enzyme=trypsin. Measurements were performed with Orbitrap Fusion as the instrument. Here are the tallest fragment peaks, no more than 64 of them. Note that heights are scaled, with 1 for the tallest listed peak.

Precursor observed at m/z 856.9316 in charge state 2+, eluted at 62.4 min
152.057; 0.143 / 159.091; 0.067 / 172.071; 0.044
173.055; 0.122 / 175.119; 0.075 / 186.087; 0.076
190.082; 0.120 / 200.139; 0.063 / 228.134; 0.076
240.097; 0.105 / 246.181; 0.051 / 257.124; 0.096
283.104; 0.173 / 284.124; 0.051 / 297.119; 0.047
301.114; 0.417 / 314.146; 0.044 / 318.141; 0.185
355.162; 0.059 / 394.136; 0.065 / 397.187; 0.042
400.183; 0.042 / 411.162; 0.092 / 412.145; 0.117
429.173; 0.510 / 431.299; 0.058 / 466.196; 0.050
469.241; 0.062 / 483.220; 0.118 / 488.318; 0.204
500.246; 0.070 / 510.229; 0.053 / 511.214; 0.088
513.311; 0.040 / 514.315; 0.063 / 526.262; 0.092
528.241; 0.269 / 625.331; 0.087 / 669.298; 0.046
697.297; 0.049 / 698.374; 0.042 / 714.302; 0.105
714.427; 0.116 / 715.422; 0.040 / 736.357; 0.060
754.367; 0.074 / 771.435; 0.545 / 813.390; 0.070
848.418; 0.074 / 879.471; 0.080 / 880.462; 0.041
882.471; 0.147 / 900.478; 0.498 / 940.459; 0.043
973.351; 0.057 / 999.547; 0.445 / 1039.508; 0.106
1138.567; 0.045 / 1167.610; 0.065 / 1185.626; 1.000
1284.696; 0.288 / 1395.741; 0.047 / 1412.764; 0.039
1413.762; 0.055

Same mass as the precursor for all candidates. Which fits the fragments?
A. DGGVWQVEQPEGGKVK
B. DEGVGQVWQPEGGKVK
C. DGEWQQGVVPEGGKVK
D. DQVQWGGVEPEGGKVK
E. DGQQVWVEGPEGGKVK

E (DGQQVWVEGPEGGKVK).

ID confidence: confident, 99%
Peak assignments: 159.091: imm. W | 173.055: b2 | 186.087: internal-GQ | 200.139: internal-QV-CO | 228.134: internal-QV | 246.181: y2 | 257.124: internal-QQ | 283.104: b3-H2O | 284.124: internal-EGP | 301.114: b3 | 314.146: internal-GQQ | 411.162: b4-H2O | 412.145: b4-NH3 | 429.173: b4 | 431.299: y4 | 469.241: internal-PEGGK | 488.318: y5 | 500.246: a5 | 510.229: b5-H2O | 511.214: b5-NH3 | 528.241: b5 | 697.297: b6-NH3 | 698.374: y13-NH3 2+ | 771.435: y8 | 813.390: b7 | 848.418: precursor-NH3 2+ | 882.471: y9-H2O | 900.478: y9 | 999.547: y10 | 1167.610: y11-H2O | 1185.626: y11 | 1284.696: y12 | 1412.764: y13 | 1413.762: y13 isotope